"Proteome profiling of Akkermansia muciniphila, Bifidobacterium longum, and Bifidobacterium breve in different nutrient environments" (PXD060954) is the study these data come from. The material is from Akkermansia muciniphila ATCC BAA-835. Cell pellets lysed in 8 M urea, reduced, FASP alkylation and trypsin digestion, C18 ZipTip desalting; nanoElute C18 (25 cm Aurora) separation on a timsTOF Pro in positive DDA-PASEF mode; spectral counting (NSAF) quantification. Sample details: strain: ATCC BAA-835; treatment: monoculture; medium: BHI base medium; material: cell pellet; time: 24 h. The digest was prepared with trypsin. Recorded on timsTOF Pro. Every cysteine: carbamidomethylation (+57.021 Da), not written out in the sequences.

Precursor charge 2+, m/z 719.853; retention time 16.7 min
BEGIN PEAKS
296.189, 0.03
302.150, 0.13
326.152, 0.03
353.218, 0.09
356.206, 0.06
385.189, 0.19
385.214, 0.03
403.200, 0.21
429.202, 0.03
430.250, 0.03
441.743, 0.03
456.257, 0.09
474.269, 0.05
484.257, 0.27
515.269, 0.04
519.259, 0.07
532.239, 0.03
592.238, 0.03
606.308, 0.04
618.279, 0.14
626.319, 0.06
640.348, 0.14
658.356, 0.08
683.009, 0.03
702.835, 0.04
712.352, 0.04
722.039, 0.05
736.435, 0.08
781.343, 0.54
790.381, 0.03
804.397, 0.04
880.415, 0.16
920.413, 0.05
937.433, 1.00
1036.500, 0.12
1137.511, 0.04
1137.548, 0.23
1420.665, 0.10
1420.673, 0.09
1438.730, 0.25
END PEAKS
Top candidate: GMLTVGVYEENAR, probability 99%
Modified residues: none; Elemental formula: C61H99N17O21S; Intensity explained: 68%; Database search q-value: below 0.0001; Source protein: GCN5-related N-acetyltransferase (Amuc_0469, B2UNT7); Position in protein: 100-112; Order not shown by the fragments: G1-L3, E9-R13
Assignments:
BEGIN PEAKS
296.189, 0.03 unknown
302.150, 0.13 b_3
326.152, 0.03 unknown
353.218, 0.09 unknown
356.206, 0.06 unknown
385.189, 0.19 b_4-18
385.214, 0.03 unknown
403.200, 0.21 b_4
429.202, 0.03 unknown
430.250, 0.03 unknown
441.743, 0.03 unknown
456.257, 0.09 unknown
474.269, 0.05 unknown
484.257, 0.27 b_5-18
515.269, 0.04 unknown
519.259, 0.07 unknown
532.239, 0.03 unknown
592.238, 0.03 unknown
606.308, 0.04 unknown
618.279, 0.14 y_5
626.319, 0.06 unknown
640.348, 0.14 b_7-18
658.356, 0.08 b_7
683.009, 0.03 unknown
702.835, 0.04 unknown
712.352, 0.04 unknown
722.039, 0.05 unknown
736.435, 0.08 unknown
781.343, 0.54 y_6
790.381, 0.03 unknown
804.397, 0.04 unknown
880.415, 0.16 y_7
920.413, 0.05 y_8-17
937.433, 1.00 y_8
1036.500, 0.12 y_9
1137.511, 0.04 unknown
1137.548, 0.23 y_10
1420.665, 0.10 unknown
1420.673, 0.09 unknown
1438.730, 0.25 unknown
END PEAKS